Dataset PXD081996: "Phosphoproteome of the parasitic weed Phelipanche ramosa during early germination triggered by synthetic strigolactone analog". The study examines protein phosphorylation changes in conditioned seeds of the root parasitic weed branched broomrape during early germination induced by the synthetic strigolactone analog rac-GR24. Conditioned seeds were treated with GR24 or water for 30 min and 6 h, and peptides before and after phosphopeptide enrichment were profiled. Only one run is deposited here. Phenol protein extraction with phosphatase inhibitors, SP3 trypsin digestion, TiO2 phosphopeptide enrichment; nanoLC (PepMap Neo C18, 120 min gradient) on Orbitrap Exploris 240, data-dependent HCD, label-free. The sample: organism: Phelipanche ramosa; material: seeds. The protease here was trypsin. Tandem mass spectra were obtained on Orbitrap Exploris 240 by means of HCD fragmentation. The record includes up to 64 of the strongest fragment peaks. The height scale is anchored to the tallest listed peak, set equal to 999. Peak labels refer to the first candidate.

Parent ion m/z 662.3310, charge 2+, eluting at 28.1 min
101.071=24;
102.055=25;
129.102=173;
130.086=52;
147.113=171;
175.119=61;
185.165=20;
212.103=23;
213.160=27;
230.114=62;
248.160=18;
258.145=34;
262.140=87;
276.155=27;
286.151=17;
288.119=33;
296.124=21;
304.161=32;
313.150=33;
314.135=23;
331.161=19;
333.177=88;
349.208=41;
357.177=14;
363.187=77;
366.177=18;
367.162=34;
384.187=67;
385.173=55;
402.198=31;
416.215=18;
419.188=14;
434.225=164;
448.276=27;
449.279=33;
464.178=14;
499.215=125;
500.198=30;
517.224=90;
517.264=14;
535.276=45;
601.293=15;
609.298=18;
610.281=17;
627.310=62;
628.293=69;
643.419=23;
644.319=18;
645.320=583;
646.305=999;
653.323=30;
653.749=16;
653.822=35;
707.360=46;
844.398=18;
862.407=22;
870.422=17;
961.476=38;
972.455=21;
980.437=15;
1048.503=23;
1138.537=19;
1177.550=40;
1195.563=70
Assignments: imm. E 102.055; y_1-H2O 129.102; y_1-NH3 130.086; y_1 147.113; y_2-H2O 258.145; y_2 276.155; y_3 363.187; prec-H2O^2 653.323; prec-NH3^2 653.822; y_7 707.360; b_9-H2O 844.398; b_9 862.407; y_8 870.422; b_10 961.476; b_11 1048.503; y_11 1138.537; b_12 1177.550; y_12 1195.563
Putative peptide: KGGPNYGSTVSEK 0.99
PTMs: none; Theoretical neutral mass: 1322.6466 Da; Precursor error: +0.6 ppm; Bonds covered: 8 of 12; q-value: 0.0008; Neutral mass: 1322.647 Da